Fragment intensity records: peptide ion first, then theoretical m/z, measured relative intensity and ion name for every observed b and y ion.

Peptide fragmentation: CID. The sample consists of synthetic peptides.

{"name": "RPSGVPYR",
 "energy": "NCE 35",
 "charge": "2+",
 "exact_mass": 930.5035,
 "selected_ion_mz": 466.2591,
 "mass_to_charge": [175.119, 249.145, 254.161, 267.655, 296.166, 297.672, 338.182, 341.193, 379.203, 388.208, 398.215, 435.235, 497.283, 534.303, 591.325, 594.336, 678.357, 757.399, 775.410],
 "relInt": [38, 1, 7, 1, 1, 6, 1, 4, 2, 19, 8, 21, 59, 3, 10, 3, 18, 65, 100],
 "label": ["y1", "b5^2", "b2", "y4^2", "y5^2", "b6^2", "y2", "b3", "b7^2", "y7^2", "b4", "y3", "b5", "y4", "y5", "b6", "y6", "b7", "y7"]}

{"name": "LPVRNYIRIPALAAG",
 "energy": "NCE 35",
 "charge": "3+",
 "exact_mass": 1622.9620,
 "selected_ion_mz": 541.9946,
 "mass_to_charge": [211.144, 218.114, 310.213, 331.198, 372.214, 402.235, 428.756, 466.314, 499.287, 506.806, 563.348, 611.875, 612.372, 647.393, 703.935, 707.420, 739.454, 743.420, 755.946, 768.473, 774.972, 856.504, 881.557],
 "relInt": [1, 1, 1, 1, 1, 1, 1, 1, 1, 1, 1, 1, 1, 1, 9, 1, 100, 1, 1, 1, 2, 1, 1],
 "label": ["b2", "y3", "b3", "y4", "b6^2", "y5", "b7^2", "b4", "y6", "b8^2", "b9^2", "b10^2", "y7", "b11^2", "b12^2", "y13^2", "b13^2", "b6", "y14^2", "y8", "b14^2", "b7", "y9"]}

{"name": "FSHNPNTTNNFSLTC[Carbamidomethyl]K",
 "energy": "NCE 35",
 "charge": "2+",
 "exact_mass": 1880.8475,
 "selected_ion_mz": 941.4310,
 "mass_to_charge": [307.143, 372.167, 408.191, 450.204, 486.210, 492.234, 507.225, 521.275, 564.247, 583.262, 593.282, 608.307, 637.781, 650.304, 681.297, 697.305, 698.830, 737.839, 755.376, 755.851, 788.363, 798.353, 824.381, 867.897, 868.378, 869.419, 899.401, 983.461, 1013.444, 1084.509, 1127.486, 1185.557, 1274.555, 1299.600, 1361.587, 1396.653, 1474.671, 1510.695, 1575.719, 1647.754, 1734.786, 1735.749],
 "relInt": [3, 6, 8, 1, 30, 1, 1, 3, 1, 1, 1, 10, 1, 1, 1, 2, 3, 2, 11, 11, 1, 3, 62, 2, 3, 6, 4, 7, 3, 9, 3, 7, 7, 4, 3, 100, 7, 20, 3, 1, 1, 1],
 "label": ["y2", "b3", "y3", "b8^2", "b4", "y8^2", "b9^2", "y4", "b10^2", "b5", "y10^2", "y5", "b11^2", "y11^2", "b12^2", "b6", "y12^2", "b13^2", "y6", "y13^2", "b14^2", "b7", "y14^2", "y15^2", "b15^2", "y7", "b8", "y8", "b9", "y9", "b10", "y10", "b11", "y11", "b12", "y12", "b13", "y13", "b14", "y14", "y15", "b15"]}

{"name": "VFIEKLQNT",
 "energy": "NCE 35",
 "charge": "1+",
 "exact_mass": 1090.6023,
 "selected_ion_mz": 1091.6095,
 "mass_to_charge": [360.228, 362.167, 475.251, 489.271, 603.346, 617.366, 730.450, 732.389, 845.473, 858.508, 972.551, 992.541],
 "relInt": [4, 1, 1, 17, 18, 20, 100, 16, 11, 77, 83, 2],
 "label": ["b3", "y3", "y4", "b4", "y5", "b5", "b6", "y6", "y7", "b7", "b8", "y8"]}

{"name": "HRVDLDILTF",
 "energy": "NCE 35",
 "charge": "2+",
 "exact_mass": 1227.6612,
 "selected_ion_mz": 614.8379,
 "mass_to_charge": [267.134, 294.167, 311.177, 368.690, 380.218, 393.236, 425.233, 481.775, 493.302, 508.263, 532.298, 546.308, 608.329, 621.347, 721.413, 736.374, 836.440, 849.458, 935.508, 962.542, 1063.589, 1091.609],
 "relInt": [17, 2, 1, 4, 3, 1, 16, 40, 2, 3, 100, 1, 1, 1, 1, 8, 1, 19, 1, 32, 2, 1],
 "label": ["y2", "b2", "b5^2", "b6^2", "y3", "b3", "b7^2", "b8^2", "y4", "b4", "b9^2", "y9^2", "y5", "b5", "y6", "b6", "y7", "b7", "y8", "b8", "b9", "y9"]}

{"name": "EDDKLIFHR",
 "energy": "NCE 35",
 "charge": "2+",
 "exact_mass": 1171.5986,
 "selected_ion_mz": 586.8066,
 "mass_to_charge": [175.119, 245.077, 301.145, 312.178, 343.211, 360.104, 407.258, 431.221, 459.246, 464.772, 488.199, 522.285, 572.330, 601.283, 685.414, 714.367, 813.509, 861.435, 928.536, 998.494, 1043.563],
 "relInt": [7, 2, 1, 16, 1, 3, 44, 1, 84, 100, 6, 19, 81, 11, 67, 18, 10, 4, 3, 13, 1],
 "label": ["y1", "b2", "b5^2", "y2", "y5^2", "b3", "y6^2", "b7^2", "y3", "y7^2", "b4", "y8^2", "y4", "b5", "y5", "b6", "y6", "b7", "y7", "b8", "y8"]}

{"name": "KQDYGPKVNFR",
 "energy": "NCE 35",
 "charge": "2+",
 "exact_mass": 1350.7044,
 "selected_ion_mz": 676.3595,
 "mass_to_charge": [257.161, 322.187, 332.200, 345.166, 372.188, 380.727, 409.214, 409.238, 436.230, 490.769, 535.251, 535.299, 548.283, 589.304, 592.273, 612.312, 663.394, 689.325, 760.446, 817.420, 817.468, 916.489, 980.531, 1030.532, 1095.558, 1177.600, 1223.617],
 "relInt": [5, 7, 1, 1, 19, 4, 3, 3, 14, 46, 20, 20, 23, 2, 4, 100, 4, 1, 29, 54, 54, 3, 69, 1, 71, 9, 54],
 "label": ["b2", "y2", "y5^2", "b6^2", "b3", "y6^2", "b7^2", "y7^2", "y3", "y8^2", "b4", "y4", "y9^2", "b10^2", "b5", "y10^2", "y5", "b6", "y6", "b7", "y7", "b8", "y8", "b9", "y9", "b10", "y10"]}

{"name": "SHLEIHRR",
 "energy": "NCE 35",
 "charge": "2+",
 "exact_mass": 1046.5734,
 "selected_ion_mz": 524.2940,
 "mass_to_charge": [175.119, 225.098, 234.116, 291.185, 331.220, 338.182, 355.706, 359.188, 412.248, 437.238, 467.225, 468.279, 580.309, 581.363, 710.406, 717.368, 823.490, 873.469, 960.549],
 "relInt": [67, 76, 3, 6, 9, 60, 6, 2, 53, 17, 95, 49, 26, 59, 20, 16, 14, 100, 1],
 "label": ["y1", "b2", "b4^2", "y4^2", "y2", "b3", "y5^2", "b6^2", "y6^2", "b7^2", "b4", "y3", "b5", "y4", "y5", "b6", "y6", "b7", "y7"]}

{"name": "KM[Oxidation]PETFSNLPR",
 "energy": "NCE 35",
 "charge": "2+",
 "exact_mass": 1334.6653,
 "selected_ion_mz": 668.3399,
 "mass_to_charge": [272.172, 276.138, 302.144, 367.203, 373.190, 385.256, 419.194, 476.216, 482.248, 499.299, 502.233, 530.775, 581.284, 586.331, 603.281, 604.292, 733.399, 750.349, 834.447, 837.381, 951.424, 963.489, 1060.542, 1064.508, 1161.561, 1207.578],
 "relInt": [4, 13, 1, 1, 1, 2, 1, 1, 1, 1, 2, 9, 1, 8, 1, 54, 5, 1, 10, 1, 1, 3, 100, 3, 1, 7],
 "label": ["y2", "b2", "b5^2", "y6^2", "b3", "y3", "b7^2", "b8^2", "y8^2", "y4", "b4", "y9^2", "b10^2", "y5", "b5", "y10^2", "y6", "b6", "y7", "b7", "b8", "y8", "y9", "b9", "b10", "y10"]}